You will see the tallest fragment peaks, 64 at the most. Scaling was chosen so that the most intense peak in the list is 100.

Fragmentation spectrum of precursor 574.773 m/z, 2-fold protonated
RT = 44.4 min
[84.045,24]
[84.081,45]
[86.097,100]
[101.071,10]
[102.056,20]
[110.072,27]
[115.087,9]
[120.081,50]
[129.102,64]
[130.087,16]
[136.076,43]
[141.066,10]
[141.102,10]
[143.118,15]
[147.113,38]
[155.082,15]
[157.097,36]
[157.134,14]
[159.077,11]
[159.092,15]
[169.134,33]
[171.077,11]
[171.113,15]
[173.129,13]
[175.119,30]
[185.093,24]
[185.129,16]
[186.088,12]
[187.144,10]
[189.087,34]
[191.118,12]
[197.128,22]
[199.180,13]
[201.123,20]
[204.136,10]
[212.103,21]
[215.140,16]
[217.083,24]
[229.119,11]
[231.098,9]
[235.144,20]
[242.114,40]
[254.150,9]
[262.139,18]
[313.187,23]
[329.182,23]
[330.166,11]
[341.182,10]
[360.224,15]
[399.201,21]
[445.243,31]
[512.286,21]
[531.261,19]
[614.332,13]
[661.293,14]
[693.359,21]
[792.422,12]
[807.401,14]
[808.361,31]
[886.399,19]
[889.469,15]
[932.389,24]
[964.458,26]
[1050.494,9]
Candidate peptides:
* SPGVFFDHDK, 0.99
Bond coverage: 8 of 9
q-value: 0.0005
Neutral mass: 1147.531 Da
Residues whose order the peaks leave open: F6-D7
Peak labels: 129.102: y1-H2O | 120.081: immonium F | 84.081: immonium K-NH3 | 242.114: b3 | 147.113: y1 | 157.097: a2 | 808.361: y6 | 110.072: immonium H | 964.458: y8 | 185.093: b2 | 313.187: a4 | 399.201: y3 | 531.261: y9²⁺ | 262.139: y2 | 130.087: y1-NH3 | 661.293: y5 | 341.182: b4 | 254.150: internal-PGV

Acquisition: The material is from Methylocystis hydrogenophila. Recorded for this sample: strain: SC2; material: cells. The protease used was trypsin. Mass spectrometer used: Q Exactive.